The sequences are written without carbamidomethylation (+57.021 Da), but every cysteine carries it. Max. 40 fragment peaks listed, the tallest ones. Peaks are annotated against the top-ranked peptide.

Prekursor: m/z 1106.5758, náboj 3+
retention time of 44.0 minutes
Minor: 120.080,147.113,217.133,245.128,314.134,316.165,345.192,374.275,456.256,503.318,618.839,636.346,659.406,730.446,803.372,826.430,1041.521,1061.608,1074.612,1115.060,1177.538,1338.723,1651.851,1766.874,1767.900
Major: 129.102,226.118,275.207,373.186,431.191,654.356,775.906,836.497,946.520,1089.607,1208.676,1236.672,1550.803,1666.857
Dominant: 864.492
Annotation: y1 147.113 | y2 275.207 | y3 374.275 | y4 503.318 | y6 659.406 | y7 730.446 | y9 946.520 | y10 1074.612 | y12 1338.723 | y14 1550.803 | y14^2+ 775.906 | y15 1651.851 | y15^2+ 826.430 | y16 1766.874 | y19^2+ 1041.521 | y20^2+ 1115.060 | b4 456.256 | b6 654.356 | b8 864.492 | b10 1089.607 | b11 1236.672 | b11^2+ 618.839 | b15 1666.857 | b16 1767.900 | y1-H2O 129.102 | b2-NH3^2+ 120.080 | b6-H2O 636.346 | a8 836.497 | a10 1061.608 | a11 1208.676 | internal FP-CO 217.133 | internal PQ 226.118 | internal FP 245.128 | internal DTP 314.134 | internal PFA 316.165 | internal PQF 373.186 | internal PFAD 431.191
Leading candidate: VRAEPTPLPQFPFADTPDTYKSEAGVEVKK (99%)
Formula: C151H233N37O47; Precursor mass error: +2.3 ppm; Bond coverage: 17 of 29; Protein: Titin (TTN, Q8WZ42); Residues: 871-900; Species: Homo sapiens; Precursor neutral mass: 3316.706 Da

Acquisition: Origin (species): Homo sapiens. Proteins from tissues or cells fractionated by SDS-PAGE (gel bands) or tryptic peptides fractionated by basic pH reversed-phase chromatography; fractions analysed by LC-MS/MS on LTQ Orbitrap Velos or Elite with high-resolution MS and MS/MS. Sample details: clinical group: histologically normal; time: fetal; material: heart; extract: basic reversed-phase peptide fractionation; method: basic reversed-phase fractionation, LTQ Orbitrap Elite; fraction: 13. Digestion protease: trypsin. The technique used to fragment the peptides was HCD.